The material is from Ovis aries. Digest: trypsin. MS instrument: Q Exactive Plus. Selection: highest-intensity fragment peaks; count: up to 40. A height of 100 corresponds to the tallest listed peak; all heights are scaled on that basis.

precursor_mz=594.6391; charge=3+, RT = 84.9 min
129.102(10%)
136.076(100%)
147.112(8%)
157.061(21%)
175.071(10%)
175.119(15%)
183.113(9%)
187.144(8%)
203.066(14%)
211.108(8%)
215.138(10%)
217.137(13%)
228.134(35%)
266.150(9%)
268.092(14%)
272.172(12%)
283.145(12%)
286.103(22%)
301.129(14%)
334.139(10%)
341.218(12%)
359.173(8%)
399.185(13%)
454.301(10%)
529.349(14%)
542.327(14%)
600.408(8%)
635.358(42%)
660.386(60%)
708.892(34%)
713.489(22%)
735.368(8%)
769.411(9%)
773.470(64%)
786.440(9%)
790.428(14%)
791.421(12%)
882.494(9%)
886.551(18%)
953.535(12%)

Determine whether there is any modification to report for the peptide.
No, there is none to report.

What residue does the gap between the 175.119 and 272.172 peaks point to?
The gap equals 97.053 and corresponds to proline (P), which has a residue mass of 97.053.

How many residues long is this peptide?
Residues: 15.

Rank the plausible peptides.
SDYFGEIALLMNRPR
Estimated confidence: very strong

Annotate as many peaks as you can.
175.119	y1+
272.172	y2+
786.440	y6+
542.327	y9++
635.358	y11++
708.892	y12++
790.428	y13++
203.066	b2+
769.411	y6-NH3+
882.494	y7-NH3+
953.535	y8-NH3+
175.071	a2+
334.139	int. FGE
359.173	int. LMN
136.076	imm. Y

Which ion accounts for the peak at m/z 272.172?
The ion y2+ accounts for m/z 272.172: the last 2 residues (PR), charge 1+.

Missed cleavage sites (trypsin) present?
The peptide contains none.